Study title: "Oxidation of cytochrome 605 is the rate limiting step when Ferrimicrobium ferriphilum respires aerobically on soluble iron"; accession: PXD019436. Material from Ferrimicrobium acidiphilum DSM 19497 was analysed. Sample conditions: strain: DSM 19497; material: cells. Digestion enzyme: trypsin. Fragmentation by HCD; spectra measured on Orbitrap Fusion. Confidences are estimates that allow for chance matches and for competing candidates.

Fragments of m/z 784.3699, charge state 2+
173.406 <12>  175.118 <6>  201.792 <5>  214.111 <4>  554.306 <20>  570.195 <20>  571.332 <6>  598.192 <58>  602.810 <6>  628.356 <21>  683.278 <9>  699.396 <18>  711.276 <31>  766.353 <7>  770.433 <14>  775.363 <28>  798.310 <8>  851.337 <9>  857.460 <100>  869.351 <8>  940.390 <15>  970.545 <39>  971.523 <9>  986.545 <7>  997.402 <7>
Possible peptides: {"C[Pyro-carbamidomethyl]TTDHISAAGPWLR": "70%", "another sequence or form": "30%"}
Precursor neutral mass: 1566.725 Da
Fragment matches:
m/z 175.118: y1
m/z 571.332: y4
m/z 628.356: y5
m/z 699.396: y6
m/z 770.433: y7
m/z 857.460: y8
m/z 970.545: y9
m/z 554.306: y10++
m/z 598.192: b5
m/z 711.276: b6
m/z 798.310: b7
m/z 869.351: b8
m/z 940.390: b9
m/z 997.402: b10
m/z 602.810: y11-H2O++
m/z 851.337: b8-H2O
m/z 570.195: a5
m/z 683.278: a6
m/z 775.363: precursor-H2O++